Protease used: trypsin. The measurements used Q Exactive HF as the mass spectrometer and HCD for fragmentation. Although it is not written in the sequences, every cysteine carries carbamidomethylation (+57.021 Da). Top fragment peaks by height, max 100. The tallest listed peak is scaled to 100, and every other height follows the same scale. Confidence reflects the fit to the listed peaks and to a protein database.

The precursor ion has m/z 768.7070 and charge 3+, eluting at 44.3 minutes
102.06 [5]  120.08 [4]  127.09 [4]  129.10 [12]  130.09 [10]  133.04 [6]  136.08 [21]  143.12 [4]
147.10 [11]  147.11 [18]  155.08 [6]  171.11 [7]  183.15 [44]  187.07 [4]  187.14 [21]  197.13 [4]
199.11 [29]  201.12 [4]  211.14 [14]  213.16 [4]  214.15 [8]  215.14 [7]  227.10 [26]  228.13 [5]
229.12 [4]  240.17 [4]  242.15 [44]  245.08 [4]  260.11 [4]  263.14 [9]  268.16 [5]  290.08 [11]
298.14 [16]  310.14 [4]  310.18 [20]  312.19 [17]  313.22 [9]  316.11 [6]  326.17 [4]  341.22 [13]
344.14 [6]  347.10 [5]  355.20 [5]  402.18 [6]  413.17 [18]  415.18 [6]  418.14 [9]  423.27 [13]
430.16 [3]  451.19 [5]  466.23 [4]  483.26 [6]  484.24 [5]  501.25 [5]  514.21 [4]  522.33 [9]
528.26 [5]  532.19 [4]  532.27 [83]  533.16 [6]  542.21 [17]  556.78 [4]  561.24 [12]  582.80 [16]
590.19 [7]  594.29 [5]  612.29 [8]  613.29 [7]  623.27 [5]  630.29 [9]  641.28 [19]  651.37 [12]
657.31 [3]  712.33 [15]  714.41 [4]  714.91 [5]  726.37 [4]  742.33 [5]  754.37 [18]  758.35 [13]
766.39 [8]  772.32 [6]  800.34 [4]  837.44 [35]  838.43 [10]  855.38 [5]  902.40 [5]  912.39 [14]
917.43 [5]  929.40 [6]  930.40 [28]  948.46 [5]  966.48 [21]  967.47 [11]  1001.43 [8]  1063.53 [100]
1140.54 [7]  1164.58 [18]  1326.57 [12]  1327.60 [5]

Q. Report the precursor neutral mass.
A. By the relation M = (m/z − 1.00728) × 3, M is 2303.099 Da.

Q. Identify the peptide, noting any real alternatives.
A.
1) AGIVCEGAN[Deamidated]GPITPEADEVLYK, 95%

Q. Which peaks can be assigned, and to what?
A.
147.11	y1
310.18	y2
423.27	y3
522.33	y4
651.37	y5
766.39	y6
837.44	y7
966.48	y8
1063.53	y9
532.27	y9²⁺
1164.58	y10
582.80	y10²⁺
242.15	b3
341.22	b4
501.25	b5
630.29	b6
758.35	b8
930.40	b10
1140.54	b12
129.10	y1-H2O
130.09	y1-NH3
948.46	y8-H2O
855.38	b9-H2O
912.39	b10-H2O
214.15	a3
313.22	a4
902.40	a10
127.09	internal GP-CO
143.12	internal GI-CO
155.08	internal GP
171.11	internal GI
183.15	internal PI-CO
187.07	internal EG
187.14	internal IT-CO
197.13	internal IT-H2O
199.11	internal TP
201.12	internal EV-CO
211.14	internal PI
213.16	internal IV
215.14	internal IT
227.10	internal PE
229.12	internal EV
245.08	internal DE
260.11	internal VC
268.16	internal GPI
290.08	internal CE
298.14	internal PEA
312.19	internal PIT
316.11	internal EAD
344.14	internal DEV
347.10	internal CEG
413.17	internal PEAD
415.18	internal ADEV
418.14	internal CEGA
542.21	internal PEADE
641.28	internal PEADEV
102.06	E immonium
133.04	C(cam) immonium
136.08	Y immonium

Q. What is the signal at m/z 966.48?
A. m/z 966.48 is labelled y8, which refers to the last 8 residues (EADEVLYK), charge 1+.